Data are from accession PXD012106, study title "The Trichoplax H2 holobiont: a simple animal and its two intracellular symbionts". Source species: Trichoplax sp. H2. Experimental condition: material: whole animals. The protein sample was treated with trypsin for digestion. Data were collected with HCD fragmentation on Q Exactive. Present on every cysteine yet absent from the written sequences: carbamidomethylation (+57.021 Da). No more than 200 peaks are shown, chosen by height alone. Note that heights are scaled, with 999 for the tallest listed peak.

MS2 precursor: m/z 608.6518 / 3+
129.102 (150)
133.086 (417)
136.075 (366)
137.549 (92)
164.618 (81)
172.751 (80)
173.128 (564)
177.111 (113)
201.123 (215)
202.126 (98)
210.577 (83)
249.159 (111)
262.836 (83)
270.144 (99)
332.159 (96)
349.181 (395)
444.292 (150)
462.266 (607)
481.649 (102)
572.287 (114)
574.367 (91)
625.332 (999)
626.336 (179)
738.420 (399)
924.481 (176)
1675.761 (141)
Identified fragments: imm(Y) 136.075; a2 173.128; b2 201.123; y3-NH3 332.159; y3 349.181; y4 462.266; b5 572.287; y5 625.332; y5 M+1 626.336; y6 738.420; y8 924.481
Top candidate: SLLEESIQDAIYLSSR 90%
Molecular formula: C79H130N20O29 | Error: +1.3 ppm | Bond coverage: 7 of 15 | Protein: Kinesin motor domain-containing protein (TRIADDRAFT_62201, B3SD45) | Residues: 599-614 | Measured neutral mass: 1822.934 Da | Residues whose order the peaks leave open: S1-L2, L3-E5, S6-Q8, D9-A10, S14-R16